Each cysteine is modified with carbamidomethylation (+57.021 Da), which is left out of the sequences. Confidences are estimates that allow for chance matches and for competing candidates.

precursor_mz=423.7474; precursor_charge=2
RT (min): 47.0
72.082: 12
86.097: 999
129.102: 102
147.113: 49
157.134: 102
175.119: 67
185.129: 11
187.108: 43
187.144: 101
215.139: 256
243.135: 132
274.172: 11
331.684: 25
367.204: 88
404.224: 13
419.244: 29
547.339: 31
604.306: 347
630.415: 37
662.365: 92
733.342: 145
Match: LADKIMR
Match probability: 99%
Chemical formula: C36H67N11O10S; Intensity explained: 54%; Backbone bonds with an ion: 5 of 6; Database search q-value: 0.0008
What each peak is:
ion	m/z
imm. L/I	86.097
a2	157.134
y5	662.365
y6++	367.204
y1	175.119
y4	547.339
y3	419.244
y5++	331.684
b2	185.129
y4++	274.172

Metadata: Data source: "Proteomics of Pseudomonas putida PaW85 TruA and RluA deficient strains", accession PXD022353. The sample is from Pseudomonas putida KT2440. Conditions of this sample: strain: PaW85 (KT2440 isogenic); material: whole cells; genotype: truA deletion; medium: M9 glucose + casamino acids; time: mid-log phase. Digest: trypsin. Instrument | LTQ Orbitrap XL.